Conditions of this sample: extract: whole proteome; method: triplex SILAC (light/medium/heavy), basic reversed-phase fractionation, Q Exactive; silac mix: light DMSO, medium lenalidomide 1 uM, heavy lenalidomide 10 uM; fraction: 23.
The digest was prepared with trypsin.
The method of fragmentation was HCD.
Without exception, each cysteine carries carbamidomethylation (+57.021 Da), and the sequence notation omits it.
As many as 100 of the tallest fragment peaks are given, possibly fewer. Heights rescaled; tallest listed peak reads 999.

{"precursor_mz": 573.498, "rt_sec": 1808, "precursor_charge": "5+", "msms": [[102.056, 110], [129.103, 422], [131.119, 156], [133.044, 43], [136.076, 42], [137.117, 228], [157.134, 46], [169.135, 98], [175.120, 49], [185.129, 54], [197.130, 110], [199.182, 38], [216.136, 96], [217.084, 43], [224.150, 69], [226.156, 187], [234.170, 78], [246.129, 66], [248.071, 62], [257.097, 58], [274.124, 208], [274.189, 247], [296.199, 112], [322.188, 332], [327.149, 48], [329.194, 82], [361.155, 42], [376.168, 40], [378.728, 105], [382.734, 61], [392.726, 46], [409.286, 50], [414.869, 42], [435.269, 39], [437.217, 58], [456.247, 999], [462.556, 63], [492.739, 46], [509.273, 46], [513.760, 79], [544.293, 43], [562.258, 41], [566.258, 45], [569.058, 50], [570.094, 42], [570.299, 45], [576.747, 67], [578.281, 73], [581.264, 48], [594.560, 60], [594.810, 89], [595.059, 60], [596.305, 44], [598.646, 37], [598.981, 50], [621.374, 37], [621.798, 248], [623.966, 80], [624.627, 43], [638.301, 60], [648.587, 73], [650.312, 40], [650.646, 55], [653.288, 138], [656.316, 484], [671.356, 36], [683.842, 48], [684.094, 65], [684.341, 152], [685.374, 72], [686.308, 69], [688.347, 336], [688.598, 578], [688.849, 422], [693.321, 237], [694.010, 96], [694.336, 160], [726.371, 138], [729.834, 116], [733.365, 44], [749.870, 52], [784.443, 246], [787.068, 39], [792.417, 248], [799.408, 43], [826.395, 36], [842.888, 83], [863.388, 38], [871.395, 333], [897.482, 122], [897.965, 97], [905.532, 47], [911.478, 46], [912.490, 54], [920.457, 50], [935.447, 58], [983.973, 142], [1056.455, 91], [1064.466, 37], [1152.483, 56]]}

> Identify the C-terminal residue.
Arginine, i.e. R.

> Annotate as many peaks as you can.
- 102.056: imm E
- 133.044: imm C(cam)
- 175.120: y1
- 246.129: a2
- 274.124: b2
- 274.189: y2
- 296.199: int. PVV
- 361.155: b3
- 376.168: int. CSK
- 392.726: b7++
- 409.286: int. PVVL
- 414.869: y11+++
- 456.247: y8++
- 509.273: int. PKGPE
- 513.760: y9++
- 562.258: y15+++
- 570.094: prec-NH3^5
- 570.299: b16+++
- 578.281: y10++
- 581.264: y16+++
- 596.305: int. PKGPES
- 621.798: y11++
- 623.966: y17+++
- 656.316: y18+++
- 685.374: b6
- 694.010: y19+++
- 729.834: y13++
- 784.443: b7
- 792.417: y22+++
- 842.888: y15++
- 871.395: y16++
- 911.478: y8
- 935.447: y17++
- 983.973: y18++

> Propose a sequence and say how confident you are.
1. ICSKPVVLPKGPESESEDHRASGEVR [secure]

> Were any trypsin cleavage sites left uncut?
Cleavage was missed after K10 and R20, for a total of 2.

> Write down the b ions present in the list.
b2, b3, b6, b7 and b16.

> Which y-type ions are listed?
y1, y2, y8, y9, y10, y11, y13, y15, y16, y17, y18, y19 and y22.